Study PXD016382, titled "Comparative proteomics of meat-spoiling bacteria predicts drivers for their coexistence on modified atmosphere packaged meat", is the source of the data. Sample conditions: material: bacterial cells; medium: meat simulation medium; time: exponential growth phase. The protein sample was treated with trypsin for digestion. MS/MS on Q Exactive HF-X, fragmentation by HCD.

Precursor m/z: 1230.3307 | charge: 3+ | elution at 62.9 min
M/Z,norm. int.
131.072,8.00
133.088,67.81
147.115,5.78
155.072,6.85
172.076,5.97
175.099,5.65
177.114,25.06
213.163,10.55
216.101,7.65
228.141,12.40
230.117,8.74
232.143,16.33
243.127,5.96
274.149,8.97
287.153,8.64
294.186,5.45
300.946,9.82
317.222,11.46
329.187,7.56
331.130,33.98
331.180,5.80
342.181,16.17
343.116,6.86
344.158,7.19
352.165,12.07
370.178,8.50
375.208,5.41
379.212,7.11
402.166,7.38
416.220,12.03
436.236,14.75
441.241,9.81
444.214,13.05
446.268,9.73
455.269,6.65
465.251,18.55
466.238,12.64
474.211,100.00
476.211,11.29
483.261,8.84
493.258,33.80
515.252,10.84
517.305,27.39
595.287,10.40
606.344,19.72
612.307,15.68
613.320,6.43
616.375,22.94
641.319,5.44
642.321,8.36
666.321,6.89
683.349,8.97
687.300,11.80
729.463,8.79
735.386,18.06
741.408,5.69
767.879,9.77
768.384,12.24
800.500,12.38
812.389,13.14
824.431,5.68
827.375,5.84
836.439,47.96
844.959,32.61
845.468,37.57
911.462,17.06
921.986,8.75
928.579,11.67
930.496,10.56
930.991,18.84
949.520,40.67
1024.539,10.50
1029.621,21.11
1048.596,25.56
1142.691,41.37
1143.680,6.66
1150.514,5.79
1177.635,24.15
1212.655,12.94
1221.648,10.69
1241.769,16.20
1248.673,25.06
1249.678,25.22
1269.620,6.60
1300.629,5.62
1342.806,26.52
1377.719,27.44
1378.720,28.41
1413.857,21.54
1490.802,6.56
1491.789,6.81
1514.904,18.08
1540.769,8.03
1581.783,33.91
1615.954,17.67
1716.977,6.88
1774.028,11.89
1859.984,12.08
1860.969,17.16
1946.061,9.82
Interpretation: M[Oxidation]SLITDIIAREVLDSRGNPTLEAEVITELGGFGR
Certainty: 0.90
Molecular formula: C159H266N44O54S
Theoretical neutral mass: 3687.9142 Da
Share of listed intensity explained: 32%
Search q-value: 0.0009
Interpreted peaks:
y2	232.143
GNPT internal	370.178
LGGF internal	375.208
y3	379.212
y4	436.236
PTLE internal	441.241
y5	493.258
y6	606.344
PTLEAE internal	641.319
y7	735.386
y8	836.439
y16²⁺	844.959
y16²⁺ isotope	845.468
y18²⁺	930.496
y18²⁺ isotope	930.991
y9	949.520
y10	1048.596
y11	1177.635
y12	1248.673
y12 isotope	1249.678
y13	1377.719
y13 isotope	1378.720
y14	1490.802
y18	1859.984
Likely also present: TNDIAGDGTTTATVLTQAIVAEGLK [z=2] - y1 147.115, b2 216.101, y3 317.222, b3 331.130, b4 444.214, y4 446.268, b5 515.252, y5 517.305, y6 616.375, b7 687.300, y7 729.463, y8 800.500, y11 1142.691, y12 1241.769, y13 1342.806, y14 1413.857, y15 1514.904, y16 1615.954, y18 1774.028, y20 1946.061